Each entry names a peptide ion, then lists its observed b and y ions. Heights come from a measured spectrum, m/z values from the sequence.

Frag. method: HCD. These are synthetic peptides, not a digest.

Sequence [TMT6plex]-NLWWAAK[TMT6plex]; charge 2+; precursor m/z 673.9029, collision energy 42
344.213:1.00 [b1]
376.276:0.32 [y1]
447.313:0.33 [y2]
457.297:0.64 [b2]
518.350:0.35 [y3]
643.377:0.30 [b3]
704.429:0.23 [y4]
829.456:0.09 [b4]
890.509:0.07 [y5]
900.493:0.05 [b5]
971.530:0.01 [b6]
1003.593:0.02 [y6]

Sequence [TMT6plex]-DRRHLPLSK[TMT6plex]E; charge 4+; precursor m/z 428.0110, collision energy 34
148.060:0.31 [y1]
251.153:0.04 [b2²⁺]
265.491:0.16 [b4³⁺]
303.186:0.18 [b5³⁺]
329.203:0.13 [b3²⁺]
335.537:0.84 [b6³⁺]
345.197:0.58 [b1]
373.231:0.44 [b7³⁺]
397.733:0.16 [b4²⁺]
401.747:0.09 [y5²⁺]
402.242:0.27 [b8³⁺]
454.275:0.20 [b5²⁺]
455.616:0.24 [y9³⁺]
501.298:0.04 [b2]
502.801:0.07 [b6²⁺]
505.318:0.47 [y2]
521.328:0.18 [b9³⁺]
559.343:0.11 [b7²⁺]
592.350:1.00 [y3]
602.859:0.04 [b8²⁺]
705.434:0.18 [y4]
802.487:0.11 [y5]

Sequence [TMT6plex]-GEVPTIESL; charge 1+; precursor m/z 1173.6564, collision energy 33
219.134:0.01 [y2]
287.192:0.05 [b1]
416.234:0.85 [b2]
461.261:0.01 [y4]
515.303:1.00 [b3]
612.355:0.07 [b4]
659.361:0.15 [y6]
713.403:0.28 [b5]
758.429:0.02 [y7]
826.487:0.19 [b6]
955.530:0.20 [b7]
1042.562:0.06 [b8]

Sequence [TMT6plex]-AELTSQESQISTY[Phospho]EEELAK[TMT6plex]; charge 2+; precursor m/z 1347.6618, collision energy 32
301.207:0.24 [b1]
376.276:1.00 [y1]
430.250:0.64 [b2]
447.313:0.63 [y2]
543.334:0.46 [b3]
560.397:0.39 [y3]
644.382:0.40 [b4]
689.440:0.27 [y4]
731.414:0.23 [b5]
818.482:0.15 [y5]
859.472:0.34 [b6]
947.525:0.14 [y6]
988.515:0.49 [b7]
1075.547:0.23 [b8]
1190.554:0.11 [y7]
1203.605:0.36 [b9]
1291.602:0.11 [y8]
1316.690:0.42 [b10]
1378.634:0.54 [y9]
1403.722:0.09 [b11]
1491.718:0.12 [y10]
1706.809:0.12 [y12]